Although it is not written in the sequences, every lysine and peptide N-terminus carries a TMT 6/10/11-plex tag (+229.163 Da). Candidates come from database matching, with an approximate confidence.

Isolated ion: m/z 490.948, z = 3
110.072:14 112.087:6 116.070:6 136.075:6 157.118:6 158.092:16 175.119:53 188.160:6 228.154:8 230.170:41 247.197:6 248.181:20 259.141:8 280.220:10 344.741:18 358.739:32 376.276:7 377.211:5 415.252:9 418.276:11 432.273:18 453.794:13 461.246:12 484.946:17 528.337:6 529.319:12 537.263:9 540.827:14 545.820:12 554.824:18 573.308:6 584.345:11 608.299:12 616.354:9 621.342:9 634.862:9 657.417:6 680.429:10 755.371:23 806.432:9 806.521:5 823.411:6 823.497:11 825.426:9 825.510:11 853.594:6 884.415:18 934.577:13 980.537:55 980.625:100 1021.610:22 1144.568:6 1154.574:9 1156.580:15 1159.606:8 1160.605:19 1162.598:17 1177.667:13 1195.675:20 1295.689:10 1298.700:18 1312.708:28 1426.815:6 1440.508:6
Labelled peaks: Imm-R-NH3 (112.09) | y1-NH3 (158.09) | y1 (175.12) | intact tag (230.17) | y2-NH3 (259.14) | b2 2+ (358.74) | b3 2+ (432.27) | parent-H2O 3+ (484.95) | y5 (537.26) | b6-H2O 2+ (545.82) | b6 2+ (554.82) | y6 (608.30) | y7 (755.37) | y8 (884.42) | b4 (934.58) | b5 (1021.61) | b7-H2O (1177.67) | b7 (1195.68)
Matches:
#1 KEFASSSTR - secure
Modified residues: only the fixed ones
Formula: C58[13C]8H109N15[15N]2O20
Intensity explained: 37%
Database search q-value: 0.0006
Source protein: Collagen alpha-1(XVII) chain (COL17A1, Q9N281)
Residues: 125-133
Species: Canis lupus
Neutral mass: 1469.822 Da
Order not shown by the fragments: none

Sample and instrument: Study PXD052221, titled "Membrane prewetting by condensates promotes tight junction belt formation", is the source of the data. The sample was sourced from Canis lupus familiaris. Sample conditions: strain: MDCK-II. The peptides come from proteins digested with trypsin. For these measurements the instrument was Orbitrap Fusion Lumos.